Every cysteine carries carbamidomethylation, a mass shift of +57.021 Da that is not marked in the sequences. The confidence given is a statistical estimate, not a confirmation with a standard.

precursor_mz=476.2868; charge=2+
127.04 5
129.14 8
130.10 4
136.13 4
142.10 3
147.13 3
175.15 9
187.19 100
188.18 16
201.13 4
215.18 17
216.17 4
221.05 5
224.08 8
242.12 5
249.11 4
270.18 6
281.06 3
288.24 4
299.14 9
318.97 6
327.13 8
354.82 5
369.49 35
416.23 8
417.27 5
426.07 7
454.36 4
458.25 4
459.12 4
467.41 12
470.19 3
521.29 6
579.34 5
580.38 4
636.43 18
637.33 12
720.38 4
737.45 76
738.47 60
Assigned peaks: y1 +R = 175.15, y3 +KI = 416.23, y4 +Y = 579.34, y5 +G = 636.43, y6 +T = 737.45, y6²⁺ = 369.49, b2 +TI = 215.18, y2-H2O = 270.18, y6-NH3 = 720.38, b3-NH3 = 299.14, a2 = 187.19, parent-H2O²⁺ = 467.41, imm Y = 136.13
Top hit: TITGYKIR
Match probability: 0.99
Could also be: none found
Monoisotopic mass: 950.5549 Da
Error: +4.3 ppm
Share of listed intensity explained: 60%
Cleavages seen: 5 of 7
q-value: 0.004
Specificity: one end was not made by the enzyme
Residues whose order the peaks leave open: T1-I2, K6-I7

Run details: Species sampled: Sus scrofa domesticus. Conditions of this sample: strain: Duroc; material: seminal plasma extracellular vesicles; method: nano-LC C18, Orbitrap Fusion Lumos, positive mode, data-dependent acquisition. Digestion of the proteins employed trypsin. The fragments were produced by HCD. Fragment tolerance: 0.5 m/z.